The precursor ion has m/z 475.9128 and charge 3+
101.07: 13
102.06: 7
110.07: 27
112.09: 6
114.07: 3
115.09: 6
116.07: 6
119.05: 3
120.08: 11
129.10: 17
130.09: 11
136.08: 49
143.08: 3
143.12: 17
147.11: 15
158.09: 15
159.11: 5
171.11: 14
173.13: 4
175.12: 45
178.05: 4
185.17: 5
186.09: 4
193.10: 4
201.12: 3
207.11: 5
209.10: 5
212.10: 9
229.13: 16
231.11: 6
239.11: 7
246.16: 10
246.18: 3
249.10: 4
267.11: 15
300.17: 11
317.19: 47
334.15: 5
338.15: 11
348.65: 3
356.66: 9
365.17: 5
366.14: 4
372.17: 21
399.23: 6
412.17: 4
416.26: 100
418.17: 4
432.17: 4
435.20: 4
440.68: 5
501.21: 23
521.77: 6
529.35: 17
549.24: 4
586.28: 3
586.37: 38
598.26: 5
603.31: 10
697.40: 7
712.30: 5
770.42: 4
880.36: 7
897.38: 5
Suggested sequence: YAHEPNQGIVAAR, 0.99
Modified residues: none; Monoisotopic mass: 1424.7161 Da; Explained intensity: 79%; Bond coverage: 10 of 12; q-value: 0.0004; Order not fixed by the main ion series: Y1-H3
Annotated peaks:
416.26,y4
136.08,imm. Y
317.19,y3
175.12,y1
586.37,y6
110.07,imm. H
501.21,b4
372.17,b3
529.35,y5
143.12,int(GI-CO)
229.13,y2-NH3
267.11,int(HE)
158.09,y1-NH3
171.11,int(GI)
101.07,imm. Q
338.15,int(AHE)
300.17,y3-NH3
246.16,y2
212.10,int(PN)
356.66,b6++
880.36,b8-NH3
102.06,imm. E
239.11,int(HE-CO)
697.40,y7-NH3
115.09,int(AA-CO)
112.09,imm. R-NH3
399.23,y4-NH3
209.10,int(AH)
897.38,b8
440.68,b8-NH3++
598.26,b5
712.30,b6
207.11,a2
412.17,b7-NH3++
435.20,int(AHEP)
249.10,int(HE-H2O)
143.08,int(AA)

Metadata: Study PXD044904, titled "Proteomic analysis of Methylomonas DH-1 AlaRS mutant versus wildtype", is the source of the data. This one is from Methylomonas sp. Recorded for this sample: strain: DH-1; material: cells; medium: nitrate mineral salts medium with 20% methane. The digesting enzyme was trypsin. MS instrument: Q Exactive Plus | fragmentation: HCD.